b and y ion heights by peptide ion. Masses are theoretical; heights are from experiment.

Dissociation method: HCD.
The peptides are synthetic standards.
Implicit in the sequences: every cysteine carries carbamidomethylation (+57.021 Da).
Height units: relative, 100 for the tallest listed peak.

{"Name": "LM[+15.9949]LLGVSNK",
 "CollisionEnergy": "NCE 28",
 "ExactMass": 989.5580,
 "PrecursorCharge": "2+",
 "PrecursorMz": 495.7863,
 "m_z": [147.113, 261.127, 261.156, 348.188, 365.727, 374.211, 439.244, 447.256, 487.295, 504.278, 544.316, 617.362, 643.385, 730.446, 877.481],
 "abundance": [4, 49, 6, 18, 1, 28, 9, 4, 4, 46, 2, 41, 2, 100, 16],
 "assignment": ["y1", "b2", "y2", "y3", "y7++", "b3", "y8++", "y4", "b4", "y5", "b5", "y6", "b6", "y7", "y8"]}

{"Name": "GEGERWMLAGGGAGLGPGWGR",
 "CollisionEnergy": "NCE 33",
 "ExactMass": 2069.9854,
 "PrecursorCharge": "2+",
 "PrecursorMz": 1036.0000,
 "m_z": [175.119, 187.071, 232.140, 418.220, 529.237, 572.294, 629.315, 665.304, 715.316, 742.399, 799.421, 846.356, 849.936, 920.433, 927.480, 942.968, 959.440, 984.501, 1030.477, 1041.522, 1112.560, 1201.542, 1225.644, 1272.579, 1329.600, 1356.684, 1442.685, 1499.706, 1542.763],
 "abundance": [18, 9, 8, 4, 18, 15, 16, 3, 3, 3, 7, 3, 49, 4, 8, 100, 8, 9, 11, 36, 33, 3, 20, 7, 4, 13, 10, 12, 11],
 "assignment": ["y1", "b2", "y2", "y3", "b5", "y5", "y6", "b14++", "b6", "y7", "y8", "b7", "y17++", "b19++", "y10", "y19++", "b8", "y11", "b9", "y12", "y13", "b12", "y14", "b13", "b14", "y15", "b15", "b16", "y16"]}

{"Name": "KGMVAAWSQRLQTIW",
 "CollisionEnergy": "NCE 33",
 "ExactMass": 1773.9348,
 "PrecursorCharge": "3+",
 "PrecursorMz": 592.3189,
 "m_z": [186.124, 205.097, 244.138, 279.657, 317.164, 318.181, 372.697, 416.233, 419.229, 487.270, 558.307, 614.835, 660.372, 678.864, 680.362, 729.388, 729.896, 744.386, 785.930, 816.473, 831.418, 944.531, 959.477, 1031.563],
 "abundance": [3, 100, 1, 1, 4, 7, 2, 9, 1, 8, 18, 6, 1, 21, 2, 39, 31, 3, 12, 1, 1, 1, 1, 1],
 "assignment": ["b2", "y1", "b5++", "b6++", "b3", "y2", "b7++", "b4", "y3", "b5", "b6", "b11++", "y5", "b12++", "y11++", "b13++", "y12++", "b7", "b14++", "y6", "b8", "y7", "b9", "y8"]}

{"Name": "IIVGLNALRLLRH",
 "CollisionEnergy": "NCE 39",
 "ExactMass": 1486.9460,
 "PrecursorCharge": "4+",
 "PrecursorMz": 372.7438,
 "m_z": [156.077, 227.175, 312.178, 383.265, 404.269, 425.262, 439.788, 496.809, 538.346, 553.351, 581.862],
 "abundance": [100, 38, 6, 10, 11, 12, 13, 23, 22, 11, 56],
 "assignment": ["y1", "b2", "y2", "b4", "y6++", "y3", "y7++", "y8++", "y4", "y9++", "y10++"]}